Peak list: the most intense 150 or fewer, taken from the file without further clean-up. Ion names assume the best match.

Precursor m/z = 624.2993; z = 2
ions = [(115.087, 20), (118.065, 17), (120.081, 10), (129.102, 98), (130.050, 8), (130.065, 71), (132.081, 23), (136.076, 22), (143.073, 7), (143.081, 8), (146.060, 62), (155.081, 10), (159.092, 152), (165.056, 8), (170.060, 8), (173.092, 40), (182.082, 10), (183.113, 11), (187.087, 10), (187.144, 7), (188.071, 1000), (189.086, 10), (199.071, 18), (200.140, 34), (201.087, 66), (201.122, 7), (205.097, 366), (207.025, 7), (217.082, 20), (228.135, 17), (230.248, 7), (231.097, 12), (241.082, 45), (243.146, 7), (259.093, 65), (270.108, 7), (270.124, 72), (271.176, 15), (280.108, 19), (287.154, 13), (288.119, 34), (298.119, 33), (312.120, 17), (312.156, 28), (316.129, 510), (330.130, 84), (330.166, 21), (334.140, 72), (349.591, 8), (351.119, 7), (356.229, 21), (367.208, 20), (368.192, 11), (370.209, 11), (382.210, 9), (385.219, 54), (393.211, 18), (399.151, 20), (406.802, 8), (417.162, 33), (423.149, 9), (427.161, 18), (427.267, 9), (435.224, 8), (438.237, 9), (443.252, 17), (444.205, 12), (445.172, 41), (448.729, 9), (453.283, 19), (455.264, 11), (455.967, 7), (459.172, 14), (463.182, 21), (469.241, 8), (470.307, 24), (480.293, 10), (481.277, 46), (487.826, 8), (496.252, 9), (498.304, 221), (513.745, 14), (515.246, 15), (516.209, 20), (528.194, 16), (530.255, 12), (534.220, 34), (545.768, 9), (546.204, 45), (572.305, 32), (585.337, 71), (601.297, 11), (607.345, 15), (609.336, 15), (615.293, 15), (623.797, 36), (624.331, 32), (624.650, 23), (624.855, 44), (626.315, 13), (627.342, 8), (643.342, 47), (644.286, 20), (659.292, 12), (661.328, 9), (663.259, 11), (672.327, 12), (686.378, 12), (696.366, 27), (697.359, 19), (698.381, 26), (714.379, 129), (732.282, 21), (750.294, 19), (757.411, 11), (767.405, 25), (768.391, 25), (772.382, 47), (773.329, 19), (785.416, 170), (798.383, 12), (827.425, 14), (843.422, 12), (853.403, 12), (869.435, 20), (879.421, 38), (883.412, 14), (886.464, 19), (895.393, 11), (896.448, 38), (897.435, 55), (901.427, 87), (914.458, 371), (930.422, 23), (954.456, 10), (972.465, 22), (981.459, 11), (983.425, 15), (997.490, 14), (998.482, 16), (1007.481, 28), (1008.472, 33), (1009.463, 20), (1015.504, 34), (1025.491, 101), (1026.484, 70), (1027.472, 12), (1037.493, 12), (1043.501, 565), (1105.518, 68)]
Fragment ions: {"115.087": "a2", "143.081": "b2", "159.092": "Imm-W", "173.092": "internal-EA-CO", "183.113": "internal-IS-H2O", "187.087": "y1-H2O", "189.086": "internal-SE-CO", "199.071": "internal-SE-H2O", "200.140": "internal-AK", "201.087": "internal-EA", "201.122": "internal-IS", "205.097": "y1", "217.082": "internal-SE", "228.135": "internal-NI", "231.097": "internal-EE-CO", "241.082": "internal-EE-H2O", "243.146": "internal-KN", "259.093": "internal-EE", "270.108": "internal-SEA-H2O", "271.176": "b3", "288.119": "internal-SEA", "312.120": "internal-EAE-H2O", "312.156": "internal-ISE-H2O", "316.129": "y2-H2O", "330.130": "internal-EAE", "330.166": "internal-ISE", "334.140": "y2", "356.229": "internal-KNI", "367.208": "b4-H2O", "368.192": "b4-NH3", "385.219": "b4", "393.211": "b8 2+", "417.162": "internal-SEAE", "427.267": "internal-AKNI", "445.172": "y3-H2O", "448.729": "b9-H2O 2+", "459.172": "internal-EAEE", "463.182": "y3", "470.307": "a5", "480.293": "b5-H2O", "481.277": "b5-NH3", "498.304": "b5", "513.745": "b10-NH3 2+", "516.209": "y4-H2O", "534.220": "y4", "585.337": "b6", "615.293": "p-H2O 2+", "663.259": "y5", "696.366": "b7-H2O", "697.359": "b7-NH3", "714.379": "b7", "732.282": "y6-H2O", "750.294": "y6", "767.405": "b8-H2O", "768.391": "b8-NH3", "785.416": "b8", "886.464": "a9", "896.448": "b9-H2O", "897.435": "b9-NH3", "914.458": "b9", "1015.504": "a10", "1025.491": "b10-H2O", "1043.501": "b10", "1105.518": "y9"}
Best candidate: AAKNISEAEEW
Chance of being right: 0.99
Matched intensity: 60%
Bond coverage: 9 of 10
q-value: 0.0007
Organism: Homo sapiens
Observed mass: 1246.584 Da

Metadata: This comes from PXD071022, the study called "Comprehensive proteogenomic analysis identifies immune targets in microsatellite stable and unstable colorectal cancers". Origin (species): Homo sapiens. Recorded for this sample: material: primary tumor tissue (colon); clinical group: colorectal adenocarcinoma; extract: HLA class I peptides (W6/32 immunoprecipitation). The analysis was done without digesting the sample with a protease. Analysis was carried out on Orbitrap Ascend.